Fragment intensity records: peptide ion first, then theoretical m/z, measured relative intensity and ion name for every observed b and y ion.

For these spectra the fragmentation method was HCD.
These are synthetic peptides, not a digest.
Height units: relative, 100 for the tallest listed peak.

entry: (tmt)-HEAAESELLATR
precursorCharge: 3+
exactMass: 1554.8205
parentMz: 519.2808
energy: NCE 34
ProductMz Rel. Int.       Ion
   175.12        16     y(1)+
   184.12         3    b(1)++
   230.65         2    y(4)++
   248.64        45    b(2)++
   276.17        13     y(2)+
   284.16       100    b(3)++
   287.19         2    y(5)++
   319.68        52    b(4)++
   347.20        61     y(3)+
   367.23        28     b(1)+
   384.20        44    b(5)++
   427.71        21    b(6)++
   460.29        87     y(4)+
   492.24        18    b(7)++
   495.27         2    y(9)++
   496.27        35     b(2)+
   548.78         3    b(8)++
   567.31        47     b(3)+
   573.37        66     y(5)+
   638.35        42     b(4)+
   702.41        27     y(6)+
   767.39        25     b(5)+
   789.45        53     y(7)+
   854.42         6     b(6)+
   918.49        18     y(8)+
   983.46        19     b(7)+
   989.53         8     y(9)+
  1096.55         3     b(8)+
$$$$

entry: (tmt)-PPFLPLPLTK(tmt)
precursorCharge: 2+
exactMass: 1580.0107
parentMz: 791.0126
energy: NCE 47
ProductMz Rel. Int.       Ion
   327.22        14     b(1)+
   376.28        43     y(1)+
   424.28         7     b(2)+
   477.32        47     y(2)+
   571.34        69     b(3)+
   590.41        10     y(3)+
   684.43        49     b(4)+
   687.46       100     y(4)+
   781.48         4     b(5)+
   800.54         8     y(5)+
   894.57         7     b(6)+
   897.60        20     y(6)+
  1010.68         2     y(7)+
$$$$

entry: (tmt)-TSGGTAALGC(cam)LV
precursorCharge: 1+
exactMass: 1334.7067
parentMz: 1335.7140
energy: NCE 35
ProductMz Rel. Int.       Ion
   331.22        21     b(1)+
   418.25        16     b(2)+
   475.27        10     b(3)+
   532.29        23     b(4)+
   561.31         4     y(5)+
   632.34         6     y(6)+
   633.34        54     b(5)+
   703.38         4     y(7)+
   704.38        95     b(6)+
   775.41       100     b(7)+
   888.50        37     b(8)+
   945.52        18     b(9)+
  1105.55        17    b(10)+
$$$$

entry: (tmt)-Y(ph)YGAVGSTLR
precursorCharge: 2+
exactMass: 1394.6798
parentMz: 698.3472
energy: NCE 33
ProductMz Rel. Int.       Ion
   175.12       100     y(1)+
   288.20        19     y(2)+
   389.25        12     y(3)+
   473.20        42     b(1)+
   476.28        13     y(4)+
   533.30        41     y(5)+
   632.37        22     y(6)+
   636.26        14     b(2)+
   693.28        17     b(3)+
   703.41        13     y(7)+
   760.43        20     y(8)+
   764.32        41     b(4)+
   863.39        41     b(5)+
   920.41        19     b(6)+
   923.49        24     y(9)+
  1007.44         5     b(7)+
  1108.49         3     b(8)+
  1221.58        10     b(9)+
$$$$

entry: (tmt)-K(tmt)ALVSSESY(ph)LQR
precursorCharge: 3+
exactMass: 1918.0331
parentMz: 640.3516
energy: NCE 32
ProductMz Rel. Int.       Ion
   175.12        63     y(1)+
   294.22        17    b(1)++
   303.18        15     y(2)+
   329.74        43    b(2)++
   386.28       100    b(3)++
   435.81        99    b(4)++
   479.33        40    b(5)++
   522.84        23    b(6)++
   587.37        61    b(7)++
   630.88        34    b(8)++
   631.29        36   y(10)++
   746.32        35     y(5)+
   752.40        49    b(9)++
   808.94        26   b(10)++
   872.97        31   b(11)++
  1049.43        54     y(8)+
  1148.50        40     y(9)+
$$$$

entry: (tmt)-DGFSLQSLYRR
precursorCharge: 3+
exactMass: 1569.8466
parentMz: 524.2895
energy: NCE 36
ProductMz Rel. Int.       Ion
   166.11         1    y(2)++
   175.12        57     y(1)+
   247.65         3    y(3)++
   304.19         4    y(4)++
   331.22         2     y(2)+
   345.20        13     b(1)+
   347.70         6    y(5)++
   402.22        19     b(2)+
   411.73         6    y(6)++
   468.27         4    y(7)++
   494.28         8     y(3)+
   511.79         5    y(8)++
   549.29        43     b(3)+
   585.32         3    y(9)++
   607.37         5     y(4)+
   613.84        48   y(10)++
   636.32       100     b(4)+
   694.40        13     y(5)+
   698.87        20   b(10)++
   749.40        34     b(5)+
   822.46         6     y(6)+
   877.46         8     b(6)+
   964.49         7     b(7)+
  1022.57         1     y(8)+
  1077.58         2     b(8)+
  1240.64         2     b(9)+
$$$$

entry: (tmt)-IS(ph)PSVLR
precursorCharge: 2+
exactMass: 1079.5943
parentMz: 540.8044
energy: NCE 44
ProductMz Rel. Int.       Ion
   175.12       100     y(1)+
   288.20        14     y(2)+
   343.25        26     b(1)+
   387.27         6     y(3)+
   474.30         4     y(4)+
   510.25         4     b(2)+
   571.36        51     y(5)+
$$$$

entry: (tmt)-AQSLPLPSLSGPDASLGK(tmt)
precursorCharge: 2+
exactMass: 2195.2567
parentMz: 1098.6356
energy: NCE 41
ProductMz Rel. Int.       Ion
   301.21        37     b(1)+
   376.28        17     y(1)+
   429.27        58     b(2)+
   433.30        35     y(2)+
   516.30       100     b(3)+
   546.38        16     y(3)+
   629.38        53     b(4)+
   633.41        15     y(4)+
   704.45        27     y(5)+
   726.43        11     b(5)+
   819.48         2     y(6)+
   839.52        12     b(6)+
   916.53         8     y(7)+
   973.55         9     y(8)+
  1023.60         1     b(8)+
  1060.58         7     y(9)+
  1173.67         2    y(10)+
  1260.70         1    y(11)+
  1357.75         6    y(12)+
  1567.89         1    y(14)+
$$$$

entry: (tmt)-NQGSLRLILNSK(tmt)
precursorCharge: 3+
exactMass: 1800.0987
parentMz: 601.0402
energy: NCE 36
ProductMz Rel. Int.       Ion
   344.21        25     b(1)+
   376.28        50     y(1)+
   443.26        75    b(6)++
   463.31        50     y(2)+
   577.35       100     y(3)+
   616.33        50     b(4)+
   665.42        25   y(10)++
   690.43       100     y(4)+
   729.45        50   y(11)++
   803.52        50     y(5)+
   916.60        25     y(6)+
$$$$